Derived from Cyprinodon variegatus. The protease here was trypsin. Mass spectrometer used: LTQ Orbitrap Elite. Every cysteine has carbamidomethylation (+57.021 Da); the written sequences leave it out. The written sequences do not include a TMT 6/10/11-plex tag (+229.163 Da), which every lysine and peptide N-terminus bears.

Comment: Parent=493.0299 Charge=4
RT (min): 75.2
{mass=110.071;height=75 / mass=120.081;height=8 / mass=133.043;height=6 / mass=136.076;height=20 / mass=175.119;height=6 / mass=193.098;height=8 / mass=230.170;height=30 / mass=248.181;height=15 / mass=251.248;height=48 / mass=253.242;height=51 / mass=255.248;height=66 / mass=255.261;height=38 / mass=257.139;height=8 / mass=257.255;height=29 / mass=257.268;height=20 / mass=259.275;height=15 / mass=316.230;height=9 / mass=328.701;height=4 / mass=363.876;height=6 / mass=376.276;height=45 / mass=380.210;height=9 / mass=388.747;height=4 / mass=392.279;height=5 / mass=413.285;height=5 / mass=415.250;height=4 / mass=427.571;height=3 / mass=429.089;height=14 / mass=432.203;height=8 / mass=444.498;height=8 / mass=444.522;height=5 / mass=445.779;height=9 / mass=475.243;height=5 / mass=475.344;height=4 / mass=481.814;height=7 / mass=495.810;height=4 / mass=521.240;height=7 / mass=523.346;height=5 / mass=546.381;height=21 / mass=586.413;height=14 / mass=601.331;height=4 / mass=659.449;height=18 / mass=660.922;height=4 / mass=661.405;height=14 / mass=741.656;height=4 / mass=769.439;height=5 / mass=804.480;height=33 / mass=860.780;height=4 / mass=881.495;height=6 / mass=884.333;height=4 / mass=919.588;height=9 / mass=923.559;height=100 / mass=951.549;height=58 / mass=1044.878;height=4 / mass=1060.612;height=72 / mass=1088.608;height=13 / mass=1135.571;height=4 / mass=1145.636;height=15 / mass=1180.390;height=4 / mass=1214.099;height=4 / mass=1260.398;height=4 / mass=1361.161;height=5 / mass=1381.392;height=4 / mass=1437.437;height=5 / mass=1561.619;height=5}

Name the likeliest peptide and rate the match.
KCGFHGYDGIK
Probability: 99%

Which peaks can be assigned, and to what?
923.559 (a4), 110.071 (immonium H), 1060.612 (a5), 951.549 (b4), 376.276 (y1), 804.480 (b3), 230.170 (intact tag), 546.381 (y3), 136.076 (immonium Y), 1145.636 (b6), 661.405 (y4), 1088.608 (b5), 120.081 (immonium F), 133.043 (immonium C(cam)), 881.495 (y6), 475.243 (b8^3)

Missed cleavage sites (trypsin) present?
Number missed: 1, directly after K1.